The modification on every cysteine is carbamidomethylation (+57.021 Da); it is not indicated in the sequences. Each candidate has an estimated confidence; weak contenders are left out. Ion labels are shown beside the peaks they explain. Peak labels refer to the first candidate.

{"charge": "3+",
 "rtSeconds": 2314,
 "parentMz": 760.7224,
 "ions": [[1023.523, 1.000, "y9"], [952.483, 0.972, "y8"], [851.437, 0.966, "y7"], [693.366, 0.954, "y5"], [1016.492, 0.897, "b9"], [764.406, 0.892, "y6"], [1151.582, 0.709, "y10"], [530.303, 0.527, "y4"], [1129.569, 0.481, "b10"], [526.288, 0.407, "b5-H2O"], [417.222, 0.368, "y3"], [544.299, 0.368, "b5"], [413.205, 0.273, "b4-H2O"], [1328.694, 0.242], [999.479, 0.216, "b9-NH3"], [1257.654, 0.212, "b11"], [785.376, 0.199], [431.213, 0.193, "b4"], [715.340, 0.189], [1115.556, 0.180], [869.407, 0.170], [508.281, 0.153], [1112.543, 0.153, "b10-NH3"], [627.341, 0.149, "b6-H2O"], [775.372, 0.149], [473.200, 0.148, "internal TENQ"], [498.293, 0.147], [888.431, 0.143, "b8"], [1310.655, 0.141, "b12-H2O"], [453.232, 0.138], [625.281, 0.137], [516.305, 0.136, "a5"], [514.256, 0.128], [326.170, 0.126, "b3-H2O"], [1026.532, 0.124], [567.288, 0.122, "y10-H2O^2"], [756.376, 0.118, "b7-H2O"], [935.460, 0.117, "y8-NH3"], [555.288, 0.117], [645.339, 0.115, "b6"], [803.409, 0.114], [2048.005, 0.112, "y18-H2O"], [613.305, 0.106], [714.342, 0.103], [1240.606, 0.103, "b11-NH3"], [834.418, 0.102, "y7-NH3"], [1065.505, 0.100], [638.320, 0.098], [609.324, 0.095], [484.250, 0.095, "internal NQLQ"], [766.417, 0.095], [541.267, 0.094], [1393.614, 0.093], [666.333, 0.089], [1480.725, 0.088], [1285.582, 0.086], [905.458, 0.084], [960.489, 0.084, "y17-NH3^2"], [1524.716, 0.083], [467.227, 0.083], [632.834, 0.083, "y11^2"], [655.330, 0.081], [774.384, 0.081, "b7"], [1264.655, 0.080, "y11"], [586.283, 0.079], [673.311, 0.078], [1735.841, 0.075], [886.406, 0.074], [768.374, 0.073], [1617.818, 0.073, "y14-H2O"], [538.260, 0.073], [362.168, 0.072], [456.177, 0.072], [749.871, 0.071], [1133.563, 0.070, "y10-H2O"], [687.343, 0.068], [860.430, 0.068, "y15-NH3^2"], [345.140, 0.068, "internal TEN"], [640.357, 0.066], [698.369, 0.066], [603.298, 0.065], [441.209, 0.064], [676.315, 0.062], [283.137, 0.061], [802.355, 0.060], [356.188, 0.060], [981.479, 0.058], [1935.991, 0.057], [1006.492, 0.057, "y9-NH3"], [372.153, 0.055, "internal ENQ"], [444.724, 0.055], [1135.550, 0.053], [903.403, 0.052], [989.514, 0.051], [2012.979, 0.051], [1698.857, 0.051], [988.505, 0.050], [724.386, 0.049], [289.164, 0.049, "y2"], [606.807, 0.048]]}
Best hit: ITESITENQLQATSAYLQNR
How sure: 99%
Also possible: -
Formula: C96H158N28O36; Error: +2.6 ppm; Matched intensity: 69%; Cleavages seen: 15 of 19; Protein match: Cobalt-zinc-cadmium resistance protein CzcA (SAMN05444388_1253, A0A1M6Y2J2); Taxon: Flavobacterium johnsoniae; Precursor neutral mass: 2279.145 Da

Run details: Species: Flavobacterium johnsoniae. enzyme=trypsin. Acquisition was done on timsTOF Pro.